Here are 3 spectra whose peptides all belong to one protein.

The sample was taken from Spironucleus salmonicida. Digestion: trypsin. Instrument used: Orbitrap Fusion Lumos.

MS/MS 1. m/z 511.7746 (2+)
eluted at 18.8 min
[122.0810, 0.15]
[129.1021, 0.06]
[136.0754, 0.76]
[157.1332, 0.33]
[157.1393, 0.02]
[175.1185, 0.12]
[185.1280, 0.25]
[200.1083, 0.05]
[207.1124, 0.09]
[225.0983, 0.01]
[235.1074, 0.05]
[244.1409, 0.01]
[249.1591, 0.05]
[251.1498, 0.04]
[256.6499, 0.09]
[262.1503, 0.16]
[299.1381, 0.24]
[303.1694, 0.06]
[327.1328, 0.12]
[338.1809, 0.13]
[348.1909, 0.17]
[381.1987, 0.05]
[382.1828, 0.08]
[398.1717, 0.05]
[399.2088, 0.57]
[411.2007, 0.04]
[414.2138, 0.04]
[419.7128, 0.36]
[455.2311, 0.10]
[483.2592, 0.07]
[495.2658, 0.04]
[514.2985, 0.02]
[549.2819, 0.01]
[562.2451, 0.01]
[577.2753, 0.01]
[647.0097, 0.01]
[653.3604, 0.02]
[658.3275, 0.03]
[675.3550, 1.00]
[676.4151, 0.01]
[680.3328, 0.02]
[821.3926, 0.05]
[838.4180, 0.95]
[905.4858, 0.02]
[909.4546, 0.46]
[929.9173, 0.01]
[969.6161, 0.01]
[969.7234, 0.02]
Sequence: LAYYIHSR
Estimated confidence: confident
Fragment ions: 175.1185 = y1 | 262.1503 = y2 | 399.2088 = y3 | 256.6499 = y4++ | 675.3550 = y5 | 338.1809 = y5++ | 838.4180 = y6 | 419.7128 = y6++ | 909.4546 = y7 | 455.2311 = y7++ | 185.1280 = b2 | 348.1909 = b3 | 381.1987 = b6++ | 244.1409 = y2-H2O | 382.1828 = y3-NH3 | 495.2658 = y4-NH3 | 658.3275 = y5-NH3 | 821.3926 = y6-NH3 | 411.2007 = y6-NH3++ | 157.1332 = a2 | 207.1124 = internal AY-CO | 225.0983 = internal HS | 235.1074 = internal AY | 251.1498 = internal IH | 299.1381 = internal YY-CO | 327.1328 = internal YY | 398.1717 = internal AYY | 414.2138 = internal YIH | 577.2753 = internal YYIH | 136.0754 = Y immonium

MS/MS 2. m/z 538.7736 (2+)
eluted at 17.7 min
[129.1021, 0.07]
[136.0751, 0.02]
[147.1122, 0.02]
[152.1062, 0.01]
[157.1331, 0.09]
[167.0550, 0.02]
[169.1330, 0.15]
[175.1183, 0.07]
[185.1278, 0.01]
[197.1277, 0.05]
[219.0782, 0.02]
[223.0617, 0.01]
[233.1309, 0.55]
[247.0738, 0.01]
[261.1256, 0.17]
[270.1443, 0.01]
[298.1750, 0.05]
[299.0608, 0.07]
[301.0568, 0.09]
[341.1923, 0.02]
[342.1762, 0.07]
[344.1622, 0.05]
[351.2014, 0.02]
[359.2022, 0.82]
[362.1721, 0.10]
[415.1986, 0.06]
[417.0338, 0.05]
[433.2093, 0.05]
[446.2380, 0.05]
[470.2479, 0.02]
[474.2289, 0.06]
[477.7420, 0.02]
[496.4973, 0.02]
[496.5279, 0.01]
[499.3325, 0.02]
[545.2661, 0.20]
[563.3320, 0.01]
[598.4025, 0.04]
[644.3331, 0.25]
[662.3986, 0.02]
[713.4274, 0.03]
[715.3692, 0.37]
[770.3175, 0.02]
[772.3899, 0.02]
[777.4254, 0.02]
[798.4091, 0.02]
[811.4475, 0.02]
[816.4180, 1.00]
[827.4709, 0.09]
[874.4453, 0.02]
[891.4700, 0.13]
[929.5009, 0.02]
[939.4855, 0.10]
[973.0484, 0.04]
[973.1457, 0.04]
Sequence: M[+15.9949]ITAVADPSR
Estimated confidence: confident
Fragment ions: 175.1183 = y1 | 359.2022 = y3 | 474.2289 = y4 | 545.2661 = y5 | 644.3331 = y6 | 715.3692 = y7 | 816.4180 = y8 | 929.5009 = y9 | 261.1256 = b2 | 362.1721 = b3 | 433.2093 = b4 | 341.1923 = y3-H2O | 342.1762 = y3-NH3 | 798.4091 = y8-H2O | 197.1277 = b2-CH4SO | 298.1750 = b3-CH4SO | 344.1622 = b3-H2O | 415.1986 = b4-H2O | 233.1309 = a2
Likely interfering peptide: AINDVM[+15.9949]KLR, 2+, precursor 538.30. Ions: 185.1278 = b2 | 563.3320 = y4 | 662.3986 = y5 | 777.4254 = y6 | 891.4700 = y7

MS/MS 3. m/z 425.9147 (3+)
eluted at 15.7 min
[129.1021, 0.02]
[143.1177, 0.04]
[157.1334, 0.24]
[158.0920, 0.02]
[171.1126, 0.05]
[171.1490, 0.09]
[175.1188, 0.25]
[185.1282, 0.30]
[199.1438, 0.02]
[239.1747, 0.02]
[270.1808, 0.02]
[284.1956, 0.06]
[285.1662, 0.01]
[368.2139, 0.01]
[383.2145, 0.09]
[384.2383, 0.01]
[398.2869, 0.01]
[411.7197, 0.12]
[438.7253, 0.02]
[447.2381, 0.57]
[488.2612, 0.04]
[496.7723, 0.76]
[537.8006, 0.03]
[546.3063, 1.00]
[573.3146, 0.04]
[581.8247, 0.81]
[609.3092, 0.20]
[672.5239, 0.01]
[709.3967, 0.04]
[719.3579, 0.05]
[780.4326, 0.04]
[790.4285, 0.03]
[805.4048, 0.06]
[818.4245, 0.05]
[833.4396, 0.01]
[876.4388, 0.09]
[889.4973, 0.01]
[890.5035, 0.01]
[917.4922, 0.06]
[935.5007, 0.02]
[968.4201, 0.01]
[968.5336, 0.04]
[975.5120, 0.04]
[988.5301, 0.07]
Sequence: IAVVAGRPEAHR
Estimated confidence: confident
Fragment ions: 175.1188 = y1 | 383.2145 = y3 | 609.3092 = y5 | 411.7197 = y7++ | 447.2381 = y8++ | 496.7723 = y9++ | 546.3063 = y10++ | 581.8247 = y11++ | 185.1282 = b2 | 284.1956 = b3 | 158.0920 = y1-NH3 | 805.4048 = y7-NH3 | 876.4388 = y8-NH3 | 438.7253 = y8-NH3++ | 975.5120 = y9-NH3 | 488.2612 = y9-NH3++ | 573.3146 = y11-NH3++ | 157.1334 = a2 | 143.1177 = internal AV-CO | 171.1126 = internal AV | 171.1490 = internal VV-CO | 199.1438 = internal VV | 270.1808 = internal AVV | 285.1662 = internal AGR

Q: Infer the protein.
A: Small ribosomal subunit protein uS2 (SS50377_18542, V6LCN2).

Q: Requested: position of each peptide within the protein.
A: LAYYIHSR (29-36), MITAVADPSR (59-68), IAVVAGRPEAHR (69-80).

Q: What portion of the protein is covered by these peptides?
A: Coverage = 30/226 residues = 13%.